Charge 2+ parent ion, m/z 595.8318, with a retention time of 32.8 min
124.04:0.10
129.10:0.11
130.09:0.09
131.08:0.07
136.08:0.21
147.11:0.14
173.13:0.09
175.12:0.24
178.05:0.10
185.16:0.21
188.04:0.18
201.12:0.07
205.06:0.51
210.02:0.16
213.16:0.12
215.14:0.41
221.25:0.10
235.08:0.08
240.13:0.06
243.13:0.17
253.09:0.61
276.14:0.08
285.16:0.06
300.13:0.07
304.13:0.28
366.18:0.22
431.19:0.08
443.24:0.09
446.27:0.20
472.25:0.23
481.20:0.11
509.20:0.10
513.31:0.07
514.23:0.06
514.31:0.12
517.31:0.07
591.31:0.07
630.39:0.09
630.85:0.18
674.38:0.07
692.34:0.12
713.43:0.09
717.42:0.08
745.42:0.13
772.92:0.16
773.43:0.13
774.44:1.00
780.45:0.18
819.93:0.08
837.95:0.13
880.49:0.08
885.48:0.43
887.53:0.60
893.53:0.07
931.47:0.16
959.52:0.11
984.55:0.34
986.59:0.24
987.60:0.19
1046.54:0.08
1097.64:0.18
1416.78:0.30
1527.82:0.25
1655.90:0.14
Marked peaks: 175.12 y1 | 446.27 y4 | 517.31 y5 | 630.39 y6 | 717.42 y7 | 774.44 y8 | 887.53 y9 | 986.59 y10 | 205.06 b2 | 304.13 b3 | 240.13 b3-CH4SO | 276.14 a3
Interpretation: GM(+15.99)VLGSLAATVR, confident
Mass error: +0.1 ppm
Neutral mass: 1189.649 Da

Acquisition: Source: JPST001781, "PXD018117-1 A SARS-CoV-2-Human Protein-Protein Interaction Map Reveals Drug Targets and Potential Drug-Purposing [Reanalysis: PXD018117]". Digestion was done with trypsin. The instrument used was Q Exactive Plus.